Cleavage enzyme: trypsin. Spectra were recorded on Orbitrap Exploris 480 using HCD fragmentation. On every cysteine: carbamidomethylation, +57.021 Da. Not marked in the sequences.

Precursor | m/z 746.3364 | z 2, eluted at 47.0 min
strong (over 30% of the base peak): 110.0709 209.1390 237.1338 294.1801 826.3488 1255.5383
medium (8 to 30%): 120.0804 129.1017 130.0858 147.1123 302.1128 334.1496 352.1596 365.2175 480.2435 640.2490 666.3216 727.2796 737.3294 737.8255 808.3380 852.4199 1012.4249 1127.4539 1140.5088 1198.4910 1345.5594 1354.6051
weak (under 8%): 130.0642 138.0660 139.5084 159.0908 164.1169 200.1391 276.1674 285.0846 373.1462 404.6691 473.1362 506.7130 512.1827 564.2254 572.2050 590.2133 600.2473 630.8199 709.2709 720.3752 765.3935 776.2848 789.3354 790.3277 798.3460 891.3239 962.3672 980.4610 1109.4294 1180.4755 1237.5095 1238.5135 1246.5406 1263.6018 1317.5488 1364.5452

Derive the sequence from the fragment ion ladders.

For the precursor at m/z 746.3364 in charge state 2+, the neutral mass is 1490.658 Da.

y ions read from the C-terminal end; the starting point is water plus a proton (19.018):
y1 147.1123: +128.0945 = K
y2 294.1801: +147.0678 = F
y3 365.2175: +71.0374 = A
y4 480.2435: +115.0260 = D
y5 666.3216: +186.0781 = W
y6 765.3935: +99.0719 = V
y7 852.4199: +87.0264 = S
y9 1140.5088: +288.0889 = possibly C(+57.02) + Q
y10 1255.5383: +115.0295 = D
y11 1354.6051: +99.0668 = V
How far from the last y ion to MH+? 137.06 = H

b ladder, read from the N-terminal end, beginning with a proton (1.007):
b2 237.1338: +236.1265 = possibly H + V
b3 352.1596: +115.0258 = D
b5 640.2490: +288.0894 = possibly C(+57.02) + Q
b6 727.2796: +87.0306 = S
b7 826.3488: +99.0692 = V
b8 1012.4249: +186.0761 = W
b9 1127.4539: +115.0290 = D
b10 1198.4910: +71.0371 = A
b11 1345.5594: +147.0684 = F
Subtracting water and the last b ion from MH+: 128.10 = K

Combined: HVD[288.0894 Da]SVWDAFK. These steps give only the mass of each gap.

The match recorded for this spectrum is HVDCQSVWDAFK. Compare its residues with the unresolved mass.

- C[Carbamidomethyl]Q: calculated 288.089, observed 288.0894
The peptide's calculated mass is 1490.661 Da.

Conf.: almost certain
Peak labels: 110.0709: Imm-H, 120.0804: Imm-F, 129.1017: y1-H2O, 130.0858: y1-NH3, 147.1123: y1, 159.0908: Imm-W, 209.1390: a2, 237.1338: b2, 276.1674: y2-H2O, 294.1801: y2, 302.1128: int(WD), 334.1496: b3-H2O, 352.1596: b3, 365.2175: y3, 373.1462: int(WDA), 404.6691: b7-H2O 2+, 480.2435: y4, 506.7130: b8 2+, 564.2254: b9 2+, 640.2490: b5, 666.3216: y5, 709.2709: b6-H2O, 727.2796: b6, 737.3294: p-H2O 2+, 737.8255: p-NH3 2+, 765.3935: y6, 808.3380: b7-H2O, 826.3488: b7, 852.4199: y7, 1012.4249: b8, 1127.4539: b9, 1140.5088: y9, 1180.4755: b10-H2O, 1198.4910: b10, 1238.5135: y10-NH3, 1255.5383: y10, 1345.5594: b11, 1354.6051: y11